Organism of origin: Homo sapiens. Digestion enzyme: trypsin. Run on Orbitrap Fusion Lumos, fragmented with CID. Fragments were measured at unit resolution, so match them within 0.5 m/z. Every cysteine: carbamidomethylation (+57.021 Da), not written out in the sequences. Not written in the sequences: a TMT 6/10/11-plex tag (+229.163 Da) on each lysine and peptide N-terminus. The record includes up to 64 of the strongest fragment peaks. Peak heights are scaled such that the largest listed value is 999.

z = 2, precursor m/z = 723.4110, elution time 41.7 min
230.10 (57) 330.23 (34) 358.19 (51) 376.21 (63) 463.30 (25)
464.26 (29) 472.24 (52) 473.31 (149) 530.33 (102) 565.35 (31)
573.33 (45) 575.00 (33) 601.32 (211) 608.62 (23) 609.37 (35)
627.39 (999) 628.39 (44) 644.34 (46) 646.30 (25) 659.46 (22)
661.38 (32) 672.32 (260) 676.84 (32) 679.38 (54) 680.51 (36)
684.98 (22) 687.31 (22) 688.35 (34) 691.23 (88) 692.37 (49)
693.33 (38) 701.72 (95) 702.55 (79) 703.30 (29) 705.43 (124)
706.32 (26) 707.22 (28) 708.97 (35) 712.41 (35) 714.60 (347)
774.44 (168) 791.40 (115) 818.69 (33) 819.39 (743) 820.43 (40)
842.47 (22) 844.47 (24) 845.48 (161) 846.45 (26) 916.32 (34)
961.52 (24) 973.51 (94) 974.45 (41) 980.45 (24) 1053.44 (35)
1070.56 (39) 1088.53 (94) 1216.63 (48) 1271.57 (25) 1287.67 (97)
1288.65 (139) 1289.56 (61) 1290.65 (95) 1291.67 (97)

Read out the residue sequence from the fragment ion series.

The precursor appears at m/z 723.4110 with charge 2+; its neutral mass is 1444.807 Da.

The y series is read from the C-terminus and starts from water plus a proton (19.018):
y1 376.21: +357.19 = K(+229.16)
y2 473.31: +97.10 = P
y3 530.33: +57.02 = G
y4 627.39: +97.06 = P
y5 774.44: +147.05 = F
y6 845.48: +71.04 = A
y8 1088.53: +243.05 = a mass that would fit D + Q, or E + N, or G + W, or R + S
Last y ion to whole peptide (MH+): 357.28 = Q with the terminal +229.16

Reading from the N-terminal end, the b series starts at a proton (1.007):
b1 358.19: +357.18 = Q with the terminal +229.16
b2 472.24: +114.05 = N
b3 601.32: +129.08 = E
b4 672.32: +71.00 = A
b5 819.39: +147.07 = F
b6 916.32: +96.93 = P
b7 973.51: +57.19 = G
MH+ minus water minus the last b ion: 454.29 = a mass that would fit K(+229.16) + P

Matched to QNEAFPGPK, 1444.808 Da calc.

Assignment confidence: confident, 99%
Fragment annotation: y(4) 627.39, b(5) 819.39, precursor-H2O^2 714.60, b(4) 672.32, b(3) 601.32, y(5) 774.44, y(6) 845.48, y(2) 473.31, a(5) 791.40, y(3) 530.33, b(7) 973.51, y(8) 1088.53, y(1) 376.21, b(2) 472.24, b(1) 358.19, a(4) 644.34, a(3) 573.33, y(4) iso1 628.39, b(5) iso1 820.43, y(4)-H2O 609.37, b(8)-NH3 1053.44, b(6) 916.32, a(1) 330.23, y(6) iso1 846.45